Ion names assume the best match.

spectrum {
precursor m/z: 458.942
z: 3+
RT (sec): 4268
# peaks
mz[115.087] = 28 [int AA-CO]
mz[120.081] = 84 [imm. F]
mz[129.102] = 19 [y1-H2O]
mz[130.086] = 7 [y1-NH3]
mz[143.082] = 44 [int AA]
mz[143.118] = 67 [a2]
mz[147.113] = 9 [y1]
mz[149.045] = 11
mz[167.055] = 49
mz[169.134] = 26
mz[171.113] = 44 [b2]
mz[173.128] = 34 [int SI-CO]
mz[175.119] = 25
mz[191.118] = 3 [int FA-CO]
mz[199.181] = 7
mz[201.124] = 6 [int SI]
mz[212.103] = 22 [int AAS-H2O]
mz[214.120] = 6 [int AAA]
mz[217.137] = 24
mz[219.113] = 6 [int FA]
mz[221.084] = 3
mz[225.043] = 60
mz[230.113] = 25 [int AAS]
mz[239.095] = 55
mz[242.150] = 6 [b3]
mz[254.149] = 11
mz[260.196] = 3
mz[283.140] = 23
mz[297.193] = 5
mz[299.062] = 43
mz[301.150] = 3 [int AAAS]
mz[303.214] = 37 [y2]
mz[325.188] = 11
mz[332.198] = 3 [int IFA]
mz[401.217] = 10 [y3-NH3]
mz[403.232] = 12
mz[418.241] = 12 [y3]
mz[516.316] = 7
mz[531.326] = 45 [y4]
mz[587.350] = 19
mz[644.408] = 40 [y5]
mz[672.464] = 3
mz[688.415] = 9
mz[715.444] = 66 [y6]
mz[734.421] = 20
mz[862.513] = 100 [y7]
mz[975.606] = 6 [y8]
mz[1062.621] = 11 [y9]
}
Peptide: VAAASIFAIIDRK
Probability correct: 99%
Modified residues: none; Elemental formula: C63H107N17O17; Calculated mass: 1373.8031 Da; Share of listed intensity explained: 64%; Bonds covered: 11 of 12; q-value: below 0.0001

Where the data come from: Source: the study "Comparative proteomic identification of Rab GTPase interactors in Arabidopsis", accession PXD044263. Sample source (organism): Arabidopsis thaliana. Sample details: strain: Col-0; material: roots; treatment: naphthyl acetic acid; dose: 5 µM; time: 3 days after treatment (17 days growth); medium: 0.3x Murashige and Skoog, 1% sucrose, liquid; extract: anti-GFP co-immunoprecipitation of crosslinked microsomes. Cleaved with trypsin. Instrument of acquisition: Q Exactive.